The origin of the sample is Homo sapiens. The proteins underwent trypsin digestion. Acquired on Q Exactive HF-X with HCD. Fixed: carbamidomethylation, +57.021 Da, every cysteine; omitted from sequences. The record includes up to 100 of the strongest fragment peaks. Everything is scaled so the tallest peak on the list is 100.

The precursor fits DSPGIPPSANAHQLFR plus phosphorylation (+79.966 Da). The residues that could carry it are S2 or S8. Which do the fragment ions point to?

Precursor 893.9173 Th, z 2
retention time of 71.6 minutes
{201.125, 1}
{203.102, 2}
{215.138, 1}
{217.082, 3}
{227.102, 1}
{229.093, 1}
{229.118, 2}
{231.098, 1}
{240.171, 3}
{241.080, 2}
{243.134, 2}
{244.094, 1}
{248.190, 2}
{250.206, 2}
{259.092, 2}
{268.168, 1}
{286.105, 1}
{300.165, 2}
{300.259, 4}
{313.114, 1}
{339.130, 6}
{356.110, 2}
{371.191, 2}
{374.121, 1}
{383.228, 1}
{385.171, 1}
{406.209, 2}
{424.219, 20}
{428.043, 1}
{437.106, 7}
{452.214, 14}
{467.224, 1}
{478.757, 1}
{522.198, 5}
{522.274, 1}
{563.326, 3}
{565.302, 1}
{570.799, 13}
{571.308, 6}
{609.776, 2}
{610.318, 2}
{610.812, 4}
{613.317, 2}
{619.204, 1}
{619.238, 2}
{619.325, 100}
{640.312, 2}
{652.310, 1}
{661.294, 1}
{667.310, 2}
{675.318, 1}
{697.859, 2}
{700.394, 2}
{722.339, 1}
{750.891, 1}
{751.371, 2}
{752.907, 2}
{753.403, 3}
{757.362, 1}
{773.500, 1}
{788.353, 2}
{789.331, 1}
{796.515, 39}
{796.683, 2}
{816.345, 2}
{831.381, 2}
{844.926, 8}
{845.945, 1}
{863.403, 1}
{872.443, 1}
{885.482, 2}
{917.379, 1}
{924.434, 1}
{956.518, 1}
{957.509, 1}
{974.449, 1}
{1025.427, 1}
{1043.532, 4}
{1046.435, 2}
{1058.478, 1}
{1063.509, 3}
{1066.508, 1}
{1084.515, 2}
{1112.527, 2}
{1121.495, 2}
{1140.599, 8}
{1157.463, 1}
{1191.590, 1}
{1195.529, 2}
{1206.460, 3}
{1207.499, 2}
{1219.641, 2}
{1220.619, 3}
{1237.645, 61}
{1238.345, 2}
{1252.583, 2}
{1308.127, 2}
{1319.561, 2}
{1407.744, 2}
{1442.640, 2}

The observation of y_10(2+) at 570.799, y_11(2+) at 619.325 and y_11 at 1237.645 is consistent with S2 and inconsistent with S8. The site turns out to be S2: DS(+79.97)PGIPPSANAHQLFR.

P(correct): 99%
Fragment assignments: 268.168 -> internal PGI; 339.130 -> b_4-98; 437.106 -> b_4; 452.214 -> b_5-98; 467.224 -> internal PPSAN; 478.757 -> y_8(2+); 522.274 -> y_9(2+); 563.326 -> y_4; 570.799 -> y_10(2+); 610.318 -> y_11-18(2+); 610.812 -> y_11-17(2+); 619.325 -> y_11(2+); 700.394 -> y_5; 752.907 -> y_14(2+); 753.403 -> y_14(2+) iso1; 844.926 -> parent-98(2+); 885.482 -> y_7; 956.518 -> y_8; 1043.532 -> y_9; 1140.599 -> y_10; 1207.499 -> b_12-17; 1219.641 -> y_11-18; 1220.619 -> y_11-17; 1237.645 -> y_11; 1407.744 -> y_13